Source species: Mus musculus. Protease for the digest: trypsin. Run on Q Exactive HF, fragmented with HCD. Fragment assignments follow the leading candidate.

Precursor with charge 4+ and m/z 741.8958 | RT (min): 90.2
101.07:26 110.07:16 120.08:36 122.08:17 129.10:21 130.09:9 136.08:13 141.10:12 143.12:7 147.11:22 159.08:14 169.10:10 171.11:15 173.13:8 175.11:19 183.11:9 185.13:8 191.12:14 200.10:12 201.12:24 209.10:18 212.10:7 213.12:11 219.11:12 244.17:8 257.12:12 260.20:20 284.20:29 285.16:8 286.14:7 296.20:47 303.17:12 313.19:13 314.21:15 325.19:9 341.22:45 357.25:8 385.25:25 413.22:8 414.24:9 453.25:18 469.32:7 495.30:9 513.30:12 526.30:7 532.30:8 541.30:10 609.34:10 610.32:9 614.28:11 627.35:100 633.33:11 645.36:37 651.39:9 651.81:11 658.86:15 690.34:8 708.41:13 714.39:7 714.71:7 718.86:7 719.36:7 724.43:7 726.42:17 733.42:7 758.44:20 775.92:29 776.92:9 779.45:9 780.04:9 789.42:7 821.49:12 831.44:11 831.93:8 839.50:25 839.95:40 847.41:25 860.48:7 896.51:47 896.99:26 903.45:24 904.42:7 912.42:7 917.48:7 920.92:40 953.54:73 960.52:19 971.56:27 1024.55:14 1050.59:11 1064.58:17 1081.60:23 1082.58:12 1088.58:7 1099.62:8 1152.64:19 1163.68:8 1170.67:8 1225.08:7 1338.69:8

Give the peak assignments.
mz,ion
101.07,Imm-Q
120.08,Imm-F
129.10,y(1)-H2O
130.09,y(1)-NH3
136.08,Imm-Y
147.11,y(1)
171.11,y(3)++
191.12,a(2)
219.11,b(2)
244.17,y(2)
285.16,int(GVQ)
313.19,int(LQA)
341.22,y(3)
413.22,int(GVQQ)
469.32,y(4)
633.33,b(6)
690.34,b(7)
775.92,y(13)++
789.42,b(8)
831.44,y(14)-NH3++
839.95,y(14)++
896.51,y(15)++
917.48,b(9)
960.52,y(16)++
1024.55,y(17)++
1088.58,y(18)++
1099.62,y(9)-H2O

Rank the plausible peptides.
FAN(deam)SLVGVQQQLQAFNTYRTVEKPPK
P(correct): 0.95

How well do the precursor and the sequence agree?
The mass error is +1.2 ppm, as the calculated m/z is 741.8949.

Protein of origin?
Spectrin beta chain, non-erythrocytic 1 (Sptbn1, Q62261), residues 330 to 355.

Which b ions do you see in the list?
b2, b6, b7, b8 and b9.

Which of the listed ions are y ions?
y1, y2, y3, y4, y13, y14, y15, y16, y17 and y18.